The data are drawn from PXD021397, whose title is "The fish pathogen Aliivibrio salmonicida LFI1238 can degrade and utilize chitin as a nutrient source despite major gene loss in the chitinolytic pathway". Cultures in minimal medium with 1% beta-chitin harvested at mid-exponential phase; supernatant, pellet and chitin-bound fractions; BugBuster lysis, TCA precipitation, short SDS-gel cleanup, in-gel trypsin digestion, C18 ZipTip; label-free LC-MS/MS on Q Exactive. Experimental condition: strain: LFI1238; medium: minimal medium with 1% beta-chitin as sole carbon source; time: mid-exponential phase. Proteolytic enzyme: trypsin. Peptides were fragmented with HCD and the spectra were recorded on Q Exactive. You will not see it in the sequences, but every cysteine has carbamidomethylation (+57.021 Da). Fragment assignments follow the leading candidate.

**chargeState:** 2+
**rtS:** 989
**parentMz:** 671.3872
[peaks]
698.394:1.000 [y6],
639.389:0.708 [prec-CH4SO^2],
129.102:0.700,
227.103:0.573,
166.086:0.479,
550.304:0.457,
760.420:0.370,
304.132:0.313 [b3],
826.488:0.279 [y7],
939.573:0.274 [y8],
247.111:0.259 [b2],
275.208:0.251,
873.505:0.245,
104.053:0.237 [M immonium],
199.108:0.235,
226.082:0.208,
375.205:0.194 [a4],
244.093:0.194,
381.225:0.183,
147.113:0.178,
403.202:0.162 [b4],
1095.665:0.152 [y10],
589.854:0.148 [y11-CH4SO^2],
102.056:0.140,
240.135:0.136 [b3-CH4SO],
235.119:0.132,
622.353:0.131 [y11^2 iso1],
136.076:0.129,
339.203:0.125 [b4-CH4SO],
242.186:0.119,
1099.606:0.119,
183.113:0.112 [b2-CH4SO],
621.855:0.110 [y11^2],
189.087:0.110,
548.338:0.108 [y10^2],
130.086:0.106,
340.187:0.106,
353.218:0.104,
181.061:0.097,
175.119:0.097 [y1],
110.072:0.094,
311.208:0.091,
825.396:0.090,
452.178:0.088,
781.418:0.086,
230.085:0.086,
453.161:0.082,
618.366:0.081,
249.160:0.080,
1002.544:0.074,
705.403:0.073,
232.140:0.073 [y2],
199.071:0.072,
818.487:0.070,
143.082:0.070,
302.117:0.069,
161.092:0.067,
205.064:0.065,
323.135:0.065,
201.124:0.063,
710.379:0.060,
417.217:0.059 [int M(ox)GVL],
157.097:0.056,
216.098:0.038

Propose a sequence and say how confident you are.
VM(ox)GVLKPQIQGR (0.99)
Likely co-fragmented peptide: ENPEIGAELDKK (2+), giving y1 147.113, b2 244.093, y2 275.208, y7 760.420, y8 873.505, y9 1002.544, y10 1099.606